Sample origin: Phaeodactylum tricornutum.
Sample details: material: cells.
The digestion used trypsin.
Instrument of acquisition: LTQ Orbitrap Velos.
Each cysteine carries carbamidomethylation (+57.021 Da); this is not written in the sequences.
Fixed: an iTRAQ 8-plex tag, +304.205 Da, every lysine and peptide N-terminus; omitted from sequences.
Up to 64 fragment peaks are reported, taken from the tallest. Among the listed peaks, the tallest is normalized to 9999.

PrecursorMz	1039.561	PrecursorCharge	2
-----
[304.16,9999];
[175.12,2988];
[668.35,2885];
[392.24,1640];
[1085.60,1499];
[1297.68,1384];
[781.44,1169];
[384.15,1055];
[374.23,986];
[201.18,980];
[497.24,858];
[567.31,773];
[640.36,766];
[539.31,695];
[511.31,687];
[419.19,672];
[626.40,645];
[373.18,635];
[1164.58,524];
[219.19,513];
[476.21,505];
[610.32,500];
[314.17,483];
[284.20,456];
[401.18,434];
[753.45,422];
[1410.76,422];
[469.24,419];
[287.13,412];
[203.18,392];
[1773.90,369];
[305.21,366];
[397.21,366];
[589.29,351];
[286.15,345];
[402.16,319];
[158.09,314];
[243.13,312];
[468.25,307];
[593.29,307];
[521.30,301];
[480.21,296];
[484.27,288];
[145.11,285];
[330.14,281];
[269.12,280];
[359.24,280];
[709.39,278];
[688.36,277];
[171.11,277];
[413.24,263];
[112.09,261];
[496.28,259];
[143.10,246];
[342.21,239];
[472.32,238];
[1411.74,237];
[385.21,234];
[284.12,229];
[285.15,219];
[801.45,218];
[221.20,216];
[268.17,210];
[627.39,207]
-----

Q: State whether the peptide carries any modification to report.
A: Reportable modification: yes; deamidation on N14.

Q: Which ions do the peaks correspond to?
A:
m/z 175.12: y1
m/z 304.16: y2
m/z 419.19: y3
m/z 476.21: y4
m/z 589.29: y5
m/z 688.36: y6
m/z 801.45: y7
m/z 1085.60: y10
m/z 1297.68: y12
m/z 1410.76: y13
m/z 392.24: b1
m/z 539.31: b2
m/z 668.35: b3
m/z 781.44: b4
m/z 1164.58: b8
m/z 158.09: y1-NH3
m/z 286.15: y2-H2O
m/z 287.13: y2-NH3
m/z 401.18: y3-H2O
m/z 402.16: y3-NH3
m/z 521.30: b2-H2O
m/z 511.31: a2
m/z 640.36: a3
m/z 753.45: a4
m/z 171.11: IG internal
m/z 243.13: EL internal
m/z 285.15: GNI internal
m/z 384.15: PDGN internal
m/z 385.21: VIGN[+0.9840] internal
m/z 497.24: PDGNI internal
m/z 610.32: PDGNII internal
m/z 112.09: imm(R-NH3)
m/z 305.21: whole tag

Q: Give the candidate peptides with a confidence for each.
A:
- SFELPDGNIIVIGN[+0.9840]ER (99%)

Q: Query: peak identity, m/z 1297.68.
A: Ion y12 is the peak at m/z 1297.68: the last 12 residues (PDGNIIVIGNER), charge 1+.

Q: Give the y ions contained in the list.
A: y1, y2, y3, y4, y5, y6, y7, y10, y12 and y13.

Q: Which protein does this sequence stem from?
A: Actin (PTTT1_LOCUS22685, A0A8J9X3W5), residues 241 to 256 (not unique: other genes encoding it, 5).